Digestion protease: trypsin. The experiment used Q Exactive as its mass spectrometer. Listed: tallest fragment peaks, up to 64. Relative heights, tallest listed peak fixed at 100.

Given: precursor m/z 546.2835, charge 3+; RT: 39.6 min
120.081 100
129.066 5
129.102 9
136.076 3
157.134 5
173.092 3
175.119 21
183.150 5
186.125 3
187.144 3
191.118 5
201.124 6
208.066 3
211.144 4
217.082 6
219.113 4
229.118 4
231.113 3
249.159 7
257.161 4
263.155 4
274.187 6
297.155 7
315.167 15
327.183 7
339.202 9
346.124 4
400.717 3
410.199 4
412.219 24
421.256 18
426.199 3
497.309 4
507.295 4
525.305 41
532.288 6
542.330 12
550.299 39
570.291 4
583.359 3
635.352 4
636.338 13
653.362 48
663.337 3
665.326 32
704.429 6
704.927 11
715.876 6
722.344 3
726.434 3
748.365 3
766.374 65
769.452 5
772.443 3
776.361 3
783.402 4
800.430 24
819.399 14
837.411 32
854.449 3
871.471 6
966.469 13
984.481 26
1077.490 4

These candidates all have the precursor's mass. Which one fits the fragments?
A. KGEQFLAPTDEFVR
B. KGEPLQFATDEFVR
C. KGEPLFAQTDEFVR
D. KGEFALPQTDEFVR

Chosen: B (KGEPLQFATDEFVR). b and y ions matched: 9 for A, 18 for B, 12 for C and 9 for D.

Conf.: 99%
Annotation:
120.081  imm. F
173.092  internal AT
175.119  y1+
183.150  internal PL-CO
186.125  b2+
191.118  internal FA-CO
211.144  internal PL
217.082  internal TD
219.113  internal FA
257.161  y2-NH3+
263.155  b5++
274.187  y2+
297.155  b3-H2O+
315.167  b3+
327.183  b6++
339.202  internal PLQ
346.124  internal TDE
400.717  b7++
410.199  y7-H2O++
412.219  b4+
421.256  y3+
497.309  a5+
507.295  b5-H2O+
525.305  b5+
532.288  y4-H2O+
550.299  y4+
635.352  b6-H2O+
636.338  b6-NH3+
653.362  b6+
665.326  y5+
748.365  y6-H2O+
766.374  y6+
783.402  b7-NH3+
800.430  b7+
819.399  y7-H2O+
837.411  y7+
854.449  b8-NH3+
871.471  b8+
966.469  y8-H2O+
984.481  y8+